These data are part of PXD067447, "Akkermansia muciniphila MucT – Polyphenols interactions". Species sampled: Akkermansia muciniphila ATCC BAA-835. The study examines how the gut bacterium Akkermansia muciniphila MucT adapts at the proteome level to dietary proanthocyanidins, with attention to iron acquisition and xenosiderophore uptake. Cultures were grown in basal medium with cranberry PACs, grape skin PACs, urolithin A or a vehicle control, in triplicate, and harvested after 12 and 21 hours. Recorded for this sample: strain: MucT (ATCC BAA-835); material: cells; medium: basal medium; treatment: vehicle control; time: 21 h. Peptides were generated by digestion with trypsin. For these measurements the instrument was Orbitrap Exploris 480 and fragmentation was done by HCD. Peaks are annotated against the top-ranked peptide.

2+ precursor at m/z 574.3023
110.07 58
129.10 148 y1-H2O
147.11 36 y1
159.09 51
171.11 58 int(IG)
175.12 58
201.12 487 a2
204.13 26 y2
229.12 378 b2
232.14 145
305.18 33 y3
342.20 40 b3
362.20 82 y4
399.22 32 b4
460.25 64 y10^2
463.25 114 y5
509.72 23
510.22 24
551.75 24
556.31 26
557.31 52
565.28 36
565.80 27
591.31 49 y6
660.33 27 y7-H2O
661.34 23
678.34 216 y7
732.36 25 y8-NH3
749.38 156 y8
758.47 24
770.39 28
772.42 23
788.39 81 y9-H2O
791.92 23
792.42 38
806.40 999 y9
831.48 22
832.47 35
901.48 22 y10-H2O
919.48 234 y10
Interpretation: DLIGASQTGTGK (confidence 0.99)
Modifications: none | Chemical formula: C47H82N14O19 | Calculated monoisotopic mass: 1146.5881 Da | Precursor error: +1.7 ppm | Explained intensity: 82% | Cleavages seen: 10 of 11 | Source protein: DEAD/DEAH box helicase domain protein (Amuc_2025, B2UP64) | Position in protein: 40-51 | Stretches of unproven order: D1-L2